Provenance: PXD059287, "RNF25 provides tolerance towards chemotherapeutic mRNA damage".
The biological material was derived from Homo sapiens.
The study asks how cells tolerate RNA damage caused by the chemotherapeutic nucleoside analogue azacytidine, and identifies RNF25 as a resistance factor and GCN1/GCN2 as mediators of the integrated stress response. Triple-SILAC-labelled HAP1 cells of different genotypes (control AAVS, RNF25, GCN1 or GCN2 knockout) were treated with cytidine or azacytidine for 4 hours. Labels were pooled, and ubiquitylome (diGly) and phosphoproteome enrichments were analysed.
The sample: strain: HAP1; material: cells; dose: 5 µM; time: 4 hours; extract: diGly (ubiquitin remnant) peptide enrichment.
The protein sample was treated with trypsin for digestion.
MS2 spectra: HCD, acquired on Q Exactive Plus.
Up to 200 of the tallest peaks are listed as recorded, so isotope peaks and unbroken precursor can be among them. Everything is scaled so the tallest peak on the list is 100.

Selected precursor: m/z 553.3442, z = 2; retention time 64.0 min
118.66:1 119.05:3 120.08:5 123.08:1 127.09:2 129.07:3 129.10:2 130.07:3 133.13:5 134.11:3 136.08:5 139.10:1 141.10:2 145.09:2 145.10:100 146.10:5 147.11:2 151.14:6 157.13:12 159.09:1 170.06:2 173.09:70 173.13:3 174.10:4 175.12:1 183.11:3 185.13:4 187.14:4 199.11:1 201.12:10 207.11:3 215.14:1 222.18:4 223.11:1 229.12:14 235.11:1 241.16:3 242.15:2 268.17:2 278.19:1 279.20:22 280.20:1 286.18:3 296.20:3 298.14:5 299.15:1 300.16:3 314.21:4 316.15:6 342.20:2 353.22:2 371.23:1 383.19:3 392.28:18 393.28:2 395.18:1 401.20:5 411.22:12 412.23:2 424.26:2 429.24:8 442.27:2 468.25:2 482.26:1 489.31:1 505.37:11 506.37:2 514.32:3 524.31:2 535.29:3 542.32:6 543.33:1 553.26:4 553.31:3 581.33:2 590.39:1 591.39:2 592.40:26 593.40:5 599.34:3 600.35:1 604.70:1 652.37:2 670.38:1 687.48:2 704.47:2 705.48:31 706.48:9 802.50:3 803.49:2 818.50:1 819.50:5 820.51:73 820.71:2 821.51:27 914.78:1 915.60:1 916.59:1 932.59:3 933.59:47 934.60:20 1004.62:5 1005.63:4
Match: TAIDLSLLGAK(+4) - 0.99
Formula: C49H84[2H]4N12O16 | Calculated monoisotopic mass: 1104.6692 Da | Cleavages seen: 9 of 10 | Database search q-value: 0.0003 | Protein: [F-actin]-monooxygenase MICAL3 (MICAL3, Q7RTP6) | Protein positions: 101-111
Ions assigned:
145.10,a2
820.51,y8
173.09,b2
933.59,y9
705.48,y7
821.51,y8 iso1
592.40,y6
279.20,y3
934.60,y9 iso1
392.28,y4
229.12,int(ID)
157.13,int(AI-CO)
505.37,y5
201.12,int(LS)
706.48,y7 iso1
429.24,int(IDLS)
151.14,y1
316.15,int(DLS)
593.40,y6 iso1
133.13,y1-H2O
401.20,b4
298.14,int(DLS-H2O)
146.10,a2 iso1
174.10,b2 iso1
314.21,int(LSL)
222.18,y2
185.13,int(AI)
134.11,y1-NH3
286.18,b3
183.11,int(LS-H2O)
300.16,int(AID)
296.20,int(LSL-H2O)
173.13,int(LS-CO)
802.50,y8-H2O
383.19,b4-H2O
129.07,int(GA)
342.20,int(IDL)
506.37,y5 iso1
393.28,y4 iso1
687.48,y7-H2O
268.17,b3-H2O
299.15,int(DLS-H2O) iso1
280.20,y3 iso1
371.23,int(SLLG)